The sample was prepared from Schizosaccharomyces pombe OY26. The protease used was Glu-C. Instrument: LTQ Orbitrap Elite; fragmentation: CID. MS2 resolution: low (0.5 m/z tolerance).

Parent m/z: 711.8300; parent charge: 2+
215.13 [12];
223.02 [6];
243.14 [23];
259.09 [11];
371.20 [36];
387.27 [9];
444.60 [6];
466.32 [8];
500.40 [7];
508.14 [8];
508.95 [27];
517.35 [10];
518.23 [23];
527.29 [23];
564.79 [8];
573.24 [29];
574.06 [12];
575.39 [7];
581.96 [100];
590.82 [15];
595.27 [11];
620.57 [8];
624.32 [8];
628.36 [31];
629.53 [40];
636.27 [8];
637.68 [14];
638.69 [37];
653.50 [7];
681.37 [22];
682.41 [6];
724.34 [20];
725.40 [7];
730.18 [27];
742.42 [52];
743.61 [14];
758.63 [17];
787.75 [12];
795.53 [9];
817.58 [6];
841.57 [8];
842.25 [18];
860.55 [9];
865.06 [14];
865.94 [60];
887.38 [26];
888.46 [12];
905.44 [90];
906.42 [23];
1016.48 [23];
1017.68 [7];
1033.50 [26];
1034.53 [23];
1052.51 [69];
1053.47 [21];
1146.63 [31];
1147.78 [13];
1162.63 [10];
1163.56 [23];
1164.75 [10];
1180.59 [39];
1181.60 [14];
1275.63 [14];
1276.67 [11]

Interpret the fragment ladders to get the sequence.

In neutral form, the 2+ precursor at m/z 711.8300 has a mass of 1421.645 Da.

From a start of water plus a proton (19.018), the y ions read from the C-terminal end:
y(n) 527.29: +508.27 = unidentified residues
y(n) 628.36: +101.07 = T
y(n) 742.42: +114.06 = N
y(n) 905.44: +163.02 = Y
y(n) 1052.51: +147.07 = F
y(n) 1180.59: +128.08 = K/Q
The last y ion falls 242.06 short of MH+, which corresponds to a gap (could be E + L/I, or K/Q + N, in either order)

b ions read from the N-terminal end; the starting point is a proton (1.007):
b2 243.14: +242.13 = a gap (could be E + L/I, or K/Q + N, in either order)
b3 371.20: +128.06 = K/Q
b4 518.23: +147.03 = F
b5 681.37: +163.14 = Y
b6 795.53: +114.16 = N
b8 1033.50: +237.97 = a gap (could be H + T, in either order)
b9 1146.63: +113.13 = L/I
b10 1275.63: +129.00 = E
Beyond the last b ion, up to the whole peptide (MH+, less water): 129.01 = E

Across the two ladders, b 1033.50 to the complement of y 527.29: 137.13 = H

That gives [242.13 Da](K/Q)FYNTHLEE; these steps do not settle the rest. I and L are not distinguished.

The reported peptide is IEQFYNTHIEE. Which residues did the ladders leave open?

Gap 242.13 -> IE (242.127)
Its calculated mass is 1421.646 Da, and the precursor gives 1421.645.

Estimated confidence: 99%
Labelled peaks: 215.13: a2, 243.14: b2, 259.09: y2-H2O, 371.20: b3, 500.40: b4-H2O, 517.35: b8^2+, 518.23: b4, 527.29: y4, 564.79: b9-H2O^2+, 581.96: y9-H2O^2+, 590.82: y9^2+, 628.36: y5, 638.69: b10^2+, 653.50: a5, 681.37: b5, 682.41: b5 13C, 724.34: y6-H2O, 742.42: y6, 743.61: y6 13C, 795.53: b6, 887.38: y7-H2O, 905.44: y7, 906.42: y7 13C, 1016.48: b8-NH3, 1017.68: b8-NH3 13C, 1033.50: b8, 1052.51: y8, 1053.47: y8 13C, 1146.63: b9, 1147.78: b9 13C, 1163.56: y9-NH3, 1164.75: y9-NH3 13C, 1180.59: y9, 1181.60: y9 13C, 1275.63: b10, 1276.67: b10 13C